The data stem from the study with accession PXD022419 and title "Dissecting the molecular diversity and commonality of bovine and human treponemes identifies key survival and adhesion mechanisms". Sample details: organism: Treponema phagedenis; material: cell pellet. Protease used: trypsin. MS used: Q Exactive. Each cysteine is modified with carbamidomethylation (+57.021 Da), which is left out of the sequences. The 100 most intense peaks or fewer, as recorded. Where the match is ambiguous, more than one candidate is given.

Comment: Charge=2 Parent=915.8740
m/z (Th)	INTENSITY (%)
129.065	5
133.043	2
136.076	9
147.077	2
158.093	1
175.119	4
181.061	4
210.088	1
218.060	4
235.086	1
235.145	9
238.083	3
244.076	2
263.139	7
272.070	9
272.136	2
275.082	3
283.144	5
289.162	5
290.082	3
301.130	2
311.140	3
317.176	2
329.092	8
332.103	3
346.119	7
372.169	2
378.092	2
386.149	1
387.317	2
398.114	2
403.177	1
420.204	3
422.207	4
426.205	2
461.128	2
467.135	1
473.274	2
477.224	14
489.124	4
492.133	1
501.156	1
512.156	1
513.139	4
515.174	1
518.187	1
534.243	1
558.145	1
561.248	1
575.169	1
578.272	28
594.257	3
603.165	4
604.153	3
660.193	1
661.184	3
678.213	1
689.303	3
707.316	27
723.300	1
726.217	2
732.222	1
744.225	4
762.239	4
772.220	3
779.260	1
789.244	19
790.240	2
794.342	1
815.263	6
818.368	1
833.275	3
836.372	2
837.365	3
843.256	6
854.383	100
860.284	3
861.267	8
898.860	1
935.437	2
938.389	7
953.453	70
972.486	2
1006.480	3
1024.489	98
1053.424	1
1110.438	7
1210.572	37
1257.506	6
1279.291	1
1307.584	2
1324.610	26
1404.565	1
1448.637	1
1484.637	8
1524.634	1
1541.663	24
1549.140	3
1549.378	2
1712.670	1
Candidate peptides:
1. ECGCNWAVFETGMGGR (0.99)
Monoisotopic mass: 1829.7284 Da | Precursor mass error: +2.8 ppm | Bond coverage: 13 of 15 | Precursor neutral mass: 1829.733 Da | Residues whose order the peaks leave open: E1-C2
Interpreted peaks: immonium C(cam) (133.043), y1-17 (158.093), y1 (175.119), internal-CG (218.060), b2-18 (272.070), y3-17 (272.136), internal-CN (275.082), y3 (289.162), b2 (290.082), internal-NW (301.130), b3-18 (329.092), internal-GCN (332.103), internal-NWA (372.169), internal-CGC (378.092), y4-17 (403.177), y4 (420.204), y5 (477.224), b4-18 (489.124), internal-CGCN (492.133), y6-17 (561.248), y6 (578.272), b5-18 (603.165), b5-17 (604.153), y7-18 (689.303), y7 (707.316), b6-18 (789.244), b6-18 M+1 (790.240), y8-18 (836.372), y8-17 (837.365), y8 (854.383), b7-18 (860.284), b7-17 (861.267), y9-18 (935.437), y9 (953.453), y10-18 (1006.480), y10 (1024.489), y11 (1210.572), y12-17 (1307.584), y12 (1324.610), y13 (1484.637), y14-17 (1524.634), y14 (1541.663)
Probable second peptide in the scan: YVYFFGNGSAEGDGSMK, charge 2, m/z 914.90; its peaks: b2 (263.139), y4 (422.207), b3 (426.205), y6 (594.257), y7 (723.300), y8 (794.342), y10 (938.389)